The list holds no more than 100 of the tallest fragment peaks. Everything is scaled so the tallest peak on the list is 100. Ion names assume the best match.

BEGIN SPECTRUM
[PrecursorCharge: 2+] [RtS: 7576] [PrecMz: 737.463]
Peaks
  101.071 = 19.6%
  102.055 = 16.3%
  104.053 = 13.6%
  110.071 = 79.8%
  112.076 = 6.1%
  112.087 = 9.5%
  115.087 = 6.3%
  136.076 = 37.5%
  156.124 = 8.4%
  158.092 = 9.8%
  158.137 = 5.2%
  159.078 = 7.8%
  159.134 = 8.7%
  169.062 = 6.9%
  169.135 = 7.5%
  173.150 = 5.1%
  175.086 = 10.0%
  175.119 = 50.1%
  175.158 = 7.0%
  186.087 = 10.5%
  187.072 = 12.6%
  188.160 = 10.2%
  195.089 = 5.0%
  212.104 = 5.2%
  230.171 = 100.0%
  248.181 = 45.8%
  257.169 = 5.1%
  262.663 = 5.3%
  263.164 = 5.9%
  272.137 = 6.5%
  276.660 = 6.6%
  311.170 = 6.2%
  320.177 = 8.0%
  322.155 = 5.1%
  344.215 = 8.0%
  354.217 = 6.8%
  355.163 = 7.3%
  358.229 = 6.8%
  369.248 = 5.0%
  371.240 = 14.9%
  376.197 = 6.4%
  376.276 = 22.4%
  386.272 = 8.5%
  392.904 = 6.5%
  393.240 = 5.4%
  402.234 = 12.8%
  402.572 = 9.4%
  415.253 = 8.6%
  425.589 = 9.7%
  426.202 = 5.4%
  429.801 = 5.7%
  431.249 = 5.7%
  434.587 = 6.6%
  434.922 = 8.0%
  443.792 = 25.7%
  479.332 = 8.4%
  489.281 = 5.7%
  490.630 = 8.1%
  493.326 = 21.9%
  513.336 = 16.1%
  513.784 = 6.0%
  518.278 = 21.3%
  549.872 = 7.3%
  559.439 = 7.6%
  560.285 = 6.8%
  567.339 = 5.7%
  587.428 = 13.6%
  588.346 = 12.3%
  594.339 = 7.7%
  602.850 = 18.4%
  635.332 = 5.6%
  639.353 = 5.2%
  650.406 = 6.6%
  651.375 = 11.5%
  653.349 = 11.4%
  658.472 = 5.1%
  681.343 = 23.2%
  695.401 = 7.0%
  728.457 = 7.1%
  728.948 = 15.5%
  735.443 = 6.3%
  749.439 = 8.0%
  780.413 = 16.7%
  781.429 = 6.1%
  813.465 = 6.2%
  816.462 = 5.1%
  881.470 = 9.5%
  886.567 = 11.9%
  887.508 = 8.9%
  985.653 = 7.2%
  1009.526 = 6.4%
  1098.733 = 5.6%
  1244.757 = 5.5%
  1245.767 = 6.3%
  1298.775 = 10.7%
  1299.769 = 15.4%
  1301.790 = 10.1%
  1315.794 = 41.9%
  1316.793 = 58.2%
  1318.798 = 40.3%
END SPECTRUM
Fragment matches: 102.055: immonium E; 112.087: immonium R-NH3; 158.092: y1-NH3; 175.119: y1; 230.171: whole tag; 272.137: y2-NH3; 376.197: y3; 443.792: b4^2; 489.281: y4; 493.326: b5^2; 549.872: b6^2; 559.439: a1; 587.428: b1; 588.346: y5; 650.406: b8^2; 658.472: b2; 728.457: prec-H2O^2; 728.948: prec-NH3^2; 816.462: y7; 886.567: b4; 887.508: y8; 985.653: b5; 1098.733: b6
Match: [+229.1629]-K[+229.1629]AVEVISNR, confident
Formula: C59[13C]8H118N16[15N]2O18
Theoretical neutral mass: 1472.9081 Da
Bond coverage: 6 of 8
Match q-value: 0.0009
Organism: Mus musculus

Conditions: Derived from Mus musculus. Recorded for this sample: strain: C3H/10T1/2; material: cell lysate; extract: 4xS1m aptamer RNA pulldown, RNase A eluate. Peptides were generated by digestion with trypsin. Instrument and fragmentation method: LTQ Orbitrap Elite, HCD.